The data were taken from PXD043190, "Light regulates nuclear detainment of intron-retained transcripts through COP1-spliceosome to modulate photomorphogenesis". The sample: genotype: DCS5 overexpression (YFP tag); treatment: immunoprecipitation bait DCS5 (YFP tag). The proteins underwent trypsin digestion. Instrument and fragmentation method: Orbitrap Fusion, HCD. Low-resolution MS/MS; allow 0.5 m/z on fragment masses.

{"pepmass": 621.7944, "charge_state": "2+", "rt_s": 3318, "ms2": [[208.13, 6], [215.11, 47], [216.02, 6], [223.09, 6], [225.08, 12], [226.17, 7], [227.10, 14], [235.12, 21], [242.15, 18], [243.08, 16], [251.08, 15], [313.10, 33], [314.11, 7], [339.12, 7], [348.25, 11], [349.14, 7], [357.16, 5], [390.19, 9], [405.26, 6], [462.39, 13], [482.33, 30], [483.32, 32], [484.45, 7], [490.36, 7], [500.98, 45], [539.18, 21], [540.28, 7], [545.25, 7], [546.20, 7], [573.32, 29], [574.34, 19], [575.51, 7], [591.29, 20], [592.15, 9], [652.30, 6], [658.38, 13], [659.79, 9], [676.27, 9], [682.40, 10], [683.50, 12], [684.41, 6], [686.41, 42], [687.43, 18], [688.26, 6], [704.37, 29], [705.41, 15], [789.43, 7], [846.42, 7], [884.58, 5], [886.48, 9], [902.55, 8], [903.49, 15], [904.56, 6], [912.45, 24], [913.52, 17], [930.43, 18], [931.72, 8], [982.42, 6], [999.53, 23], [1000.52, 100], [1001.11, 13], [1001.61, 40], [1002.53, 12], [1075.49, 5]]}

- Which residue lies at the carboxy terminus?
  Residue: methionine (M).

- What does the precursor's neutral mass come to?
  Subtract 1.00728 from the m/z and multiply the result by 2: 1241.574 Da.

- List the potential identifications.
  EINPHIPEYM
Probability: 99%

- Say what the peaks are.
  215.11 [a2], 225.08 [b2-H2O], 243.08 [b2], 313.10 [y2], 339.12 [b3-H2O], 357.16 [b3], 500.98 [y8²⁺], 539.18 [y4], 540.28 [y4 isotope], 573.32 [b5-H2O], 591.29 [b5], 592.15 [b5 isotope], 652.30 [y5], 686.41 [b6-H2O], 687.43 [b6-H2O isotope], 704.37 [b6], 705.41 [b6 isotope], 789.43 [y6], 886.48 [y7], 912.45 [b8-H2O], 913.52 [b8-H2O isotope], 930.43 [b8], 982.42 [y8-H2O], 1000.52 [y8], 1075.49 [b9-H2O]

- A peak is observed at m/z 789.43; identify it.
  The peak at m/z 789.43 comes from y6, that is, the last 6 residues (HIPEYM), charge 1+.